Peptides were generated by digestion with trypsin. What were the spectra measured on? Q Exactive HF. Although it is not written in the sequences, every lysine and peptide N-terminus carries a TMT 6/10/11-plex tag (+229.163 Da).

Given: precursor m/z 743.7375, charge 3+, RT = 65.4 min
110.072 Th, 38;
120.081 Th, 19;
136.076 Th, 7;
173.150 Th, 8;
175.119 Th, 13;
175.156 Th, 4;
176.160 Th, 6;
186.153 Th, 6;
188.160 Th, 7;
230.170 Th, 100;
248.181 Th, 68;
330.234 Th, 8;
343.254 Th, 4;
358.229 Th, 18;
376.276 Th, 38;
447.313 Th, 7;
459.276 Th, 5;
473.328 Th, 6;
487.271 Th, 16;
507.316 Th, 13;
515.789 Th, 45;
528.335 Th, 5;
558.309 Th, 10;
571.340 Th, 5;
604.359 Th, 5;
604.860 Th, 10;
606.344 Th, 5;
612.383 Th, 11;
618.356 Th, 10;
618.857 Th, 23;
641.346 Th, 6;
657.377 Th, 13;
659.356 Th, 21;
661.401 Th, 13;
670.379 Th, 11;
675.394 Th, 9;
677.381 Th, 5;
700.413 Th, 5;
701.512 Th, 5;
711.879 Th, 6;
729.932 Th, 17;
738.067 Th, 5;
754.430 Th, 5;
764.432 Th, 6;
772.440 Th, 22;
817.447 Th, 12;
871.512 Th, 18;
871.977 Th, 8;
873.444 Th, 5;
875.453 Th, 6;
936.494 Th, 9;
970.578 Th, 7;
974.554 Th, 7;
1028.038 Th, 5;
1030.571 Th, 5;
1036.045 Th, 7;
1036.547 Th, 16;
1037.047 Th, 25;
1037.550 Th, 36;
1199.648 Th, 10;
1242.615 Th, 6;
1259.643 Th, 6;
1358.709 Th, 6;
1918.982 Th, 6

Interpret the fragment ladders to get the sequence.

For the precursor at m/z 743.7375 in charge state 3+, the neutral mass is 2228.191 Da.

y series | from C-terminus | start H2O + H+ (19.018):
y1 376.276: +357.258 = K(+229.16)
y2 507.316: +131.040 = M
y3 670.379: +163.063 = Y
y4 817.447: +147.068 = F
y6 1030.571: +213.124 = a gap that could be G + R, or N + V
y? 1259.643: +229.072 = a gap that could be D + N
y? 1358.709: +99.066 = V
Going from the last y ion to the whole peptide (MH+): 870.49 = a gap (residues unknown)

b series, N-terminal residue first, counted from a proton (1.007):
b1 358.229: +357.222 = Q with the terminal +229.16
b2 487.271: +129.042 = E
b3 558.309: +71.038 = A
b4 659.356: +101.047 = T
b5 772.440: +113.084 = L/I
b6 871.512: +99.072 = V
b7 970.578: +99.066 = V
b? 1199.648: +229.070 = a gap that could be D + N

The steps fix QEATLVV[229.070 Da][213.124 Da]FYMK, where a mass stands for residues that they leave open. L = Leu or Ile.

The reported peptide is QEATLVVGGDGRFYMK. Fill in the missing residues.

Gap 229.070 -> GGD (229.070)
Gap 213.124 -> GR (213.123)
Whole peptide: calculated 2228.203 Da, measured 2228.191.

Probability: 0.99
Assigned peaks: y1 (376.276), y2 (507.316), y3 (670.379), y4 (817.447), y6 (1030.571), y6++ (515.789), y9 (1259.643), y10 (1358.709), y14++ (871.977), y15++ (936.494), b1 (358.229), b2 (487.271), b3 (558.309), b4 (659.356), b5 (772.440), b6 (871.512), b7 (970.578), b10 (1199.648), y9-NH3 (1242.615), b4-H2O (641.346), b5-H2O (754.430), a1 (330.234), a2 (459.276), prec-NH3+++ (738.067), immonium F (120.081), immonium Y (136.076), whole tag (230.170)